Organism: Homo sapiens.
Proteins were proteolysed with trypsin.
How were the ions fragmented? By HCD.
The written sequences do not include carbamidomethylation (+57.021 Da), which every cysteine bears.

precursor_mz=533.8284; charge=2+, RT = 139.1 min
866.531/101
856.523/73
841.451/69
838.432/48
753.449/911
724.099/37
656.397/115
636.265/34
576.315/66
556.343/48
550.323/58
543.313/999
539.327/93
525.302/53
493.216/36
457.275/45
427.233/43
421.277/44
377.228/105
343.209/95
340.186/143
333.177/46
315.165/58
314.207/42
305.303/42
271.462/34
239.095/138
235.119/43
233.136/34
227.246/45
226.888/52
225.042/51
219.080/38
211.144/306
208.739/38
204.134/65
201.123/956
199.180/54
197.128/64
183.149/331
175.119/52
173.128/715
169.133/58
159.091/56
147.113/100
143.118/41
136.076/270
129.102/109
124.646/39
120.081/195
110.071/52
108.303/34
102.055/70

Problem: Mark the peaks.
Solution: 147.11 = y1 +K; 204.13 = y2 +G; 333.18 = y3 +E; 543.31 = y5 +PL; 656.40 = y6 +L; 753.45 = y7 +P; 377.23 = y7++; 866.53 = y8 +L; 201.12 = b2 +SL; 314.21 = b3 +L; 129.10 = y1-H2O; 315.17 = y3-H2O; 525.30 = y5-H2O; 173.13 = a2; 183.15 = LP-CO internal; 211.14 = LP internal; 340.19 = PLE internal; 421.28 = LPLP internal; 550.32 = PLPLE internal; 102.06 = imm. E

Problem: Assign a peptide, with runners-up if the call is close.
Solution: SLLPLPLEGK, 99%

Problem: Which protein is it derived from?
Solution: Leucine-rich repeat and fibronectin type-III domain-containing protein 2 (LRFN2, Q9ULH4), residues 708 to 717.

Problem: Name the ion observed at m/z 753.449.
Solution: Identity of m/z 753.449: y7 - the last 7 residues (PLPLEGK), charge 1+.